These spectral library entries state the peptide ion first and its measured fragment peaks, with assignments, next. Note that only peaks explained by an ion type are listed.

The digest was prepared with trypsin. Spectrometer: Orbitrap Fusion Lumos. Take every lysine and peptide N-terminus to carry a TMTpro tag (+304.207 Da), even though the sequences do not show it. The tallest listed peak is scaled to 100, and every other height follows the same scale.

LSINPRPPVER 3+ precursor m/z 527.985
175.119=60.3%(y1) 299.170=10.8%(y5++) 305.214=20.2%(cleaved tag) 417.235=12.7%(y7-NH3++)
418.298=20.3%(b1) 425.747=18.3%(y7++) 474.254=8.2%(y8-NH3++) 487.319=9.6%(b2-H2O)
493.309=25.6%(b6++) 500.282=12.6%(y4) 505.331=43.2%(b2) 580.312=10.7%(y5-NH3)
597.335=100.0%(y5) 618.414=19.0%(b3) 639.896=15.7%(b9++) 676.375=6.1%(int(PRPPVE))
833.462=51.6%(y7-NH3) 947.500=24.8%(y8-NH3) 1060.589=6.0%(y9-NH3) 1147.620=32.9%(y10-NH3)
1164.651=4.2%(y10)
How sure: very strong, 99%

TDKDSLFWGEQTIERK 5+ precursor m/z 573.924
120.081=29.7%(imm. F) 159.092=24.5%(imm. W) 304.214=4.1%(y2++) 305.214=8.1%(cleaved tag)
360.222=2.4%(y6+++) 368.734=4.3%(y3++) 406.263=3.3%(b1) 425.278=4.5%(y4++)
451.320=16.0%(y1) 475.801=6.4%(y5++) 477.299=12.6%(b3++) 534.812=43.3%(b4++)
539.830=8.8%(y6++) 569.322=32.7%(b5-H2O++) 578.328=61.8%(b5++) 604.352=9.7%(y7++)
625.864=10.2%(b6-H2O++) 632.862=100.0%(y8++) 634.871=54.7%(b6++) 708.405=38.4%(b7++)
717.393=3.9%(y9-NH3++) 719.438=3.7%(y3-NH3) 725.902=55.1%(y9++) 799.435=21.2%(y10++)
How sure: very strong, 99%

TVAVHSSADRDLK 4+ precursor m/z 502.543
110.071=52.6%(imm. H) 225.098=5.8%(int(HS)) 237.135=3.2%(int(VH)) 305.215=5.3%(cleaved tag)
378.267=3.1%(a1) 406.263=21.9%(b1) 406.750=6.6%(b5++) 418.269=14.2%(y4++)
444.912=18.4%(y9+++) 451.319=17.6%(y1) 498.288=8.1%(precursor-NH3++++) 505.330=36.7%(b2)
548.373=8.5%(a3) 554.817=20.4%(y7++) 576.367=100.0%(b3) 598.333=68.5%(y8++)
647.439=9.3%(a4) 657.857=4.3%(y9-H2O++) 658.356=4.4%(y9-H2O++ iso1) 666.863=40.5%(y9++)
675.435=58.5%(b4) 679.428=5.4%(y3) 716.397=8.1%(y10++) 751.917=5.2%(y11++)
792.448=3.4%(y12-H2O++) 801.447=6.9%(y12++)
How sure: very strong, 99%

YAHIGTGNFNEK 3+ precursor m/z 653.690
110.071=37.2%(imm. H) 120.081=3.8%(imm. F) 209.103=2.0%(int(AH)) 234.124=1.7%(int(NF-CO))
262.118=2.2%(int(NF)) 273.119=1.9%(int(TGN)) 305.214=11.4%(cleaved tag) 338.690=82.2%(b3++)
395.232=9.8%(b4++) 423.743=15.7%(b5++) 451.320=33.6%(y1) 465.262=11.8%(b6-H2O++)
468.278=29.2%(b1) 474.266=5.3%(b6++) 493.773=6.0%(b7-H2O++) 539.315=100.0%(b2)
559.799=22.9%(b8++) 562.352=6.1%(y2-H2O) 580.362=24.3%(y2) 633.335=7.7%(b9++)
648.382=18.0%(a3) 676.374=62.2%(b3) 694.406=32.5%(y3) 710.880=1.7%(y10++)
754.877=1.5%(b11++) 761.464=3.8%(a4) 789.458=11.5%(b4) 841.474=11.9%(y4)
846.481=2.6%(b5) 955.515=3.5%(y5) 995.510=2.5%(y6-NH3) 1012.537=7.2%(y6)
1096.563=1.6%(y7-NH3) 1113.584=3.6%(y7) 1118.590=2.5%(b8) 1152.600=2.7%(y8-H2O)
1153.586=4.5%(y8-NH3) 1170.605=12.4%(y8)
How sure: very strong, 99%